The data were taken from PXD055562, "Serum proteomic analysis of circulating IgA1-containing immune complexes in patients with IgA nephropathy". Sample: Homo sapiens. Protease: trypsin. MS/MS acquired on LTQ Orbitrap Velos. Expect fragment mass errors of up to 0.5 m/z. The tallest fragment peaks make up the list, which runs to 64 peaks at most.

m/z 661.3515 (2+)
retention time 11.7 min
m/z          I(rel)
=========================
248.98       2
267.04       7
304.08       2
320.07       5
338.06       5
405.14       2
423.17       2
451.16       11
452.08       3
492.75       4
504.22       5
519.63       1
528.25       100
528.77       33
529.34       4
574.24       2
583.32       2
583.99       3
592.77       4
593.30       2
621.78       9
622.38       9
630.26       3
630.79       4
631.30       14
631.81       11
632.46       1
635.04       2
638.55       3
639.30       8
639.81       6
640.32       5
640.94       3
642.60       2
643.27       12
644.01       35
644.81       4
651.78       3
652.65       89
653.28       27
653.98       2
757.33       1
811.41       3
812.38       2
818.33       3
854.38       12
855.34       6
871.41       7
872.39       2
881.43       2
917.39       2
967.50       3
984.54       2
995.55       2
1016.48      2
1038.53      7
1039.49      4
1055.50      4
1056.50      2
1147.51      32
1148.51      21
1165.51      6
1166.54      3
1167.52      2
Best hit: HEALPNRVTER (0.99)
Mods: none | Formula: C55H92N20O18 | Theoretical neutral mass: 1320.6898 Da | Explained intensity: 66% | Observed mass: 1320.688 Da | Termini: one end was not made by the enzyme
Marked peaks:
| m/z | ion |
|---|---|
| 267.04 | b_2 |
| 304.08 | y_2 |
| 320.07 | b_3-H2O |
| 338.06 | b_3 |
| 405.14 | y_3 |
| 423.17 | a_4 |
| 451.16 | b_4 |
| 452.08 | b_4 isotope |
| 492.75 | y_8++ |
| 504.22 | y_4 |
| 528.25 | y_9++ |
| 592.77 | y_10++ |
| 643.27 | y_5-NH3 |
| 652.65 | prec-H2O++ |
| 653.28 | prec-NH3++ |
| 818.33 | b_7 |
| 854.38 | y_7-NH3 |
| 855.34 | y_7-NH3 isotope |
| 871.41 | y_7 |
| 872.39 | y_7 isotope |
| 917.39 | b_8 |
| 967.50 | y_8-NH3 |
| 1038.53 | y_9-NH3 |
| 1039.49 | y_9-NH3 isotope |
| 1055.50 | y_9 |
| 1056.50 | y_9 isotope |
| 1147.51 | b_10 |
| 1148.51 | b_10 isotope |